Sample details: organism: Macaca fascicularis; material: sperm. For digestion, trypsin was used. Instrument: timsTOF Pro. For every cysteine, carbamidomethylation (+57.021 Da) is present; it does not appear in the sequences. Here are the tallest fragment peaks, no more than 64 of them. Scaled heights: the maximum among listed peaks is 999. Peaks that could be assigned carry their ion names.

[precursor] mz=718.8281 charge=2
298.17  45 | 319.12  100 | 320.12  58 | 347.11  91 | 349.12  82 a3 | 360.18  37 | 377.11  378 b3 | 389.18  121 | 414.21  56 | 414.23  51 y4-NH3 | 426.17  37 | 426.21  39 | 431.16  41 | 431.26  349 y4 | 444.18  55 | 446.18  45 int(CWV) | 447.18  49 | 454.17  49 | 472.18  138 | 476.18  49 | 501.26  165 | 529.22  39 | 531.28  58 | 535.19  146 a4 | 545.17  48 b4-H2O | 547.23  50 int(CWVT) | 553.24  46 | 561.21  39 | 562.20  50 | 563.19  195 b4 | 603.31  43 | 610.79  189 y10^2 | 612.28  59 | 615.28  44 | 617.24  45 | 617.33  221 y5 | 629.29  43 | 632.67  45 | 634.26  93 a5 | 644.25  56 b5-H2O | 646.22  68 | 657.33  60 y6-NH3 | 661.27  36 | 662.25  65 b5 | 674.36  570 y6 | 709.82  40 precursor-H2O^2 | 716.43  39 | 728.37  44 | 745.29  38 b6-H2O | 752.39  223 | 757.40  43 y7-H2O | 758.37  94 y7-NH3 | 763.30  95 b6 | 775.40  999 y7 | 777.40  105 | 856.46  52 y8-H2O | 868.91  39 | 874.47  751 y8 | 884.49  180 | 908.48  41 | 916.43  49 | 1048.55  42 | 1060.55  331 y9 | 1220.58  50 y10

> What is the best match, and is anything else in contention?
TDCWVTGWGNIK
Estimated confidence: 99%

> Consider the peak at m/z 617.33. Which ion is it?
The ion y5 accounts for m/z 617.33: the last 5 residues (WGNIK), charge 1+.